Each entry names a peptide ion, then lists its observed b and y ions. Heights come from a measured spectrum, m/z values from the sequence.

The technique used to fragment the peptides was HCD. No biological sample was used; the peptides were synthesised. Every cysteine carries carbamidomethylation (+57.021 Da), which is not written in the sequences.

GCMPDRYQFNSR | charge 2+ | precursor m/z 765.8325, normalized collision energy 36
175.1190|39 y(1)
218.0594|100 b(2)
262.1510|6 y(2)
376.1939|8 y(3)
485.7463|58 y(7)++
523.2623|11 y(4)
591.7861|24 y(9)++
651.3209|10 y(5)
657.3064|6 y(10)++
717.2807|7 b(6)
814.3842|18 y(6)
880.3440|7 b(7)
1008.4026|18 b(8)
1269.5139|7 b(10)

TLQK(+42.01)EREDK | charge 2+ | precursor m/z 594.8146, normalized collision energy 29
147.1128|33 y(1)
215.1390|31 b(2)
262.1397|33 y(2)
487.7487|81 y(7)++
544.2908|57 y(8)++
547.2834|12 y(4)
676.3260|29 y(5)
846.4316|51 y(6)
927.4894|22 b(7)
974.4902|100 y(7)
1042.5164|24 b(8)

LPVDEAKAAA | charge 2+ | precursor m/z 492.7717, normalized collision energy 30
161.0921|7 y(2)
211.1441|16 b(2)
232.1292|2 y(3)
310.2125|3 b(3)
360.2242|4 y(4)
412.7292|3 b(8)++
425.2395|2 b(4)
431.2613|5 y(5)
436.2296|100 y(9)++
448.2478|4 b(9)++
554.2820|1 b(5)
560.3038|5 y(6)
625.3192|2 b(6)
675.3308|24 y(7)
753.4141|2 b(7)
774.3992|17 y(8)
824.4512|2 b(8)
871.4520|7 y(9)

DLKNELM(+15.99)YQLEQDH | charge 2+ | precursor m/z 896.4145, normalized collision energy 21
156.0768|50 y(1)
271.1037|20 y(2)
357.2133|11 b(3)
399.1623|24 y(3)
471.2562|9 b(4)
528.2049|25 y(4)
600.2988|18 b(5)
641.2889|37 y(5)
713.3828|16 b(6)
769.3475|12 y(6)
782.3590|67 y(12)++
838.9011|100 y(13)++
860.4182|25 b(7)
932.4108|29 y(7)
1079.4463|15 y(8)
1151.5402|14 b(9)
1192.5303|23 y(9)
1264.6241|14 b(10)
1321.5729|8 y(10)
1435.6158|16 y(11)

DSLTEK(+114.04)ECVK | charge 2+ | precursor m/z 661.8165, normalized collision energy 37
147.1128|29 y(1)
203.0663|38 b(2)
246.1812|13 y(2)
316.1503|8 b(3)
389.1998|4 y(5)++
406.2119|49 y(3)
417.1980|13 b(4)
453.7211|3 y(6)++
504.2449|8 y(7)++
535.2545|53 y(4)
546.2406|3 b(5)
777.3923|70 y(5)
906.4349|56 y(6)
1007.4826|100 y(7)
1120.5667|9 y(8)

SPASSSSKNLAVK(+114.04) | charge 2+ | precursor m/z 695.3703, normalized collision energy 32
185.0921|24 b(2)
256.1292|22 b(3)
261.1557|100 y(1)
343.1612|9 b(4)
360.2242|45 y(2)
430.1932|3 b(5)
431.2613|12 y(3)
480.2433|2 b(10)++
515.7618|3 b(11)++
517.2253|3 b(6)
544.3453|3 y(4)
565.2960|1 b(12)++
567.8093|1 y(10)++
604.2573|2 b(7)
651.8542|6 y(12)++
658.3882|4 y(5)
732.3522|6 b(8)
786.4832|4 y(6)
846.3952|8 b(9)
873.5153|6 y(7)
959.4792|14 b(10)
960.5472|10 y(8)
1030.5164|27 b(11)
1047.5793|12 y(9)
1129.5848|26 b(12)
1134.6113|16 y(10)
1205.6484|10 y(11)

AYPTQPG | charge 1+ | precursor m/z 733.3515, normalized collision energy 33
173.0921|44 y(2)
235.1077|20 b(2)
301.1506|23 y(3)
332.1605|9 b(3)
433.2082|10 b(4)
499.2511|100 y(5)
561.2667|27 b(5)

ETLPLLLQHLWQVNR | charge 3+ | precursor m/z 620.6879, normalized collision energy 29
231.0975|7 b(2)
289.1619|2 y(2)
388.2303|2 y(3)
476.7592|7 y(7)++
516.2889|6 y(4)
540.7885|2 y(8)++
597.3306|14 y(9)++
653.8726|34 y(10)++
702.3682|14 y(5)
710.4146|17 y(11)++
758.9410|100 y(12)++
815.4830|20 y(13)++
952.5112|11 y(7)
1080.5697|6 y(8)
1193.6538|4 y(9)

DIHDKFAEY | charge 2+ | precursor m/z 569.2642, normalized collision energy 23
182.0812|20 y(1)
229.1183|4 b(2)
311.1237|5 y(2)
366.1772|14 b(3)
382.1609|2 y(3)
414.2060|2 b(7)++
455.2087|100 y(7)++
478.7273|55 b(8)++
481.2041|4 b(4)
511.7507|22 y(8)++
529.2293|1 y(4)
609.2991|3 b(5)
657.3243|2 y(5)
756.3675|3 b(6)
772.3512|10 y(6)
827.4046|9 b(7)
909.4101|8 y(7)
956.4472|10 b(8)

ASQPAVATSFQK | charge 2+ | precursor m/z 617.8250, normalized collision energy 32
147.1128|4 y(1)
159.0764|4 b(2)
275.1714|4 y(2)
287.1350|4 b(3)
384.1878|1 b(4)
422.2398|7 y(3)
455.2249|1 b(5)
474.7611|24 y(9)++
509.2718|12 y(4)
610.3195|20 y(5)
681.3566|32 y(6)
780.4250|18 y(7)
851.4622|13 y(8)
948.5149|100 y(9)

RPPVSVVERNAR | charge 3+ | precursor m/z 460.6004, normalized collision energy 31
175.1190|16 y(1)
176.1106|2 b(3)++
246.1561|3 y(2)
254.1611|3 b(2)
258.6537|13 y(4)++
318.6950|1 b(6)++
360.1990|6 y(3)
422.2434|1 y(7)++
450.2823|4 b(4)
465.7594|4 y(8)++
510.8011|2 b(9)++
515.2936|3 y(9)++
516.3001|2 y(4)
537.3143|14 b(5)
563.8200|30 y(10)++
567.8226|5 b(10)++
603.3411|10 b(11)++
612.3464|100 y(11)++
636.3828|17 b(6)
645.3427|2 y(5)
735.4512|3 b(7)
744.4111|1 y(6)
864.4938|4 b(8)
930.5115|1 y(8)
1126.6327|1 y(10)

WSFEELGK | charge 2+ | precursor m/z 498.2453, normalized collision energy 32
147.1128|23 y(1)
204.1343|60 y(2)
274.1186|15 b(2)
317.2183|43 y(3)
361.6896|2 y(6)++
446.2609|27 y(4)
575.3035|37 y(5)
722.3719|68 y(6)
809.4039|100 y(7)
849.3777|5 b(7)

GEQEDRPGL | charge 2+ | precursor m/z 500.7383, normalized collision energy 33
132.1019|7 y(1)
187.0713|47 b(2)
189.1234|2 y(2)
286.1761|48 y(3)
315.1299|9 b(3)
407.7063|4 y(7)++
442.2773|33 y(4)
557.3042|77 y(5)
686.3468|100 y(6)
715.3005|11 b(6)
814.4053|85 y(7)
869.3748|2 b(8)